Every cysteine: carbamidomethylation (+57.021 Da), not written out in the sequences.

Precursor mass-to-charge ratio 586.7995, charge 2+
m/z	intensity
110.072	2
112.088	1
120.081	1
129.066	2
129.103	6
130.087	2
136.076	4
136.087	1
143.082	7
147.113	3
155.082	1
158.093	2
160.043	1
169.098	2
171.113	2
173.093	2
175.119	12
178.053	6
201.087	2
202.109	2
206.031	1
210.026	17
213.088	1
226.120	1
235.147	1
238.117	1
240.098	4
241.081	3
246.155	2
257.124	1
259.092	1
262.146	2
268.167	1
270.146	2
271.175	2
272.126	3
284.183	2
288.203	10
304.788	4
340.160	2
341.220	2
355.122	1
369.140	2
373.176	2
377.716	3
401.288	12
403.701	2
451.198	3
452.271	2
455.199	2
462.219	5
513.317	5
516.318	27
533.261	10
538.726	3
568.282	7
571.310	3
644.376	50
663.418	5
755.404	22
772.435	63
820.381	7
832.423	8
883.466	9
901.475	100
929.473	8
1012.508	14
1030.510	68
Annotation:
* 175.119 = y1+ +R
* 288.203 = y2+ +I
* 401.288 = y3+ +I
* 516.318 = y4+ +D
* 644.376 = y5+ +Q
* 772.435 = y6+ +Q
* 901.475 = y7+ +E
* 1030.510 = y8+ +E
* 143.082 = b2+ +AA
* 272.126 = b3+ +E
* 158.093 = y1-NH3+
* 271.175 = y2-NH3+
* 755.404 = y6-NH3+
* 377.716 = y6-H2O++
* 883.466 = y7-H2O+
* 1012.508 = y8-H2O+
* 173.093 = internal AE-CO
* 201.087 = internal AE
* 241.081 = internal EE-H2O
* 257.124 = internal QQ
* 259.092 = internal EE
* 112.088 = imm. R-NH3
Proposed peptide: AAEEQQDIIR, 99%
Explained intensity: 73%
Bond coverage: 8 of 9
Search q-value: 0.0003
Protein's organism: Chlamydomonas reinhardtii
Observed mass: 1171.584 Da
Residues the ladder does not order: none

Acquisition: The sample derives from Chlamydomonas reinhardtii. Conditions of this sample: material: isolated lipid droplets; treatment: nitrogen starvation; genotype: abhd1-2 knockout. Peptides were produced with trypsin as the protease. Spectra from Q Exactive HF.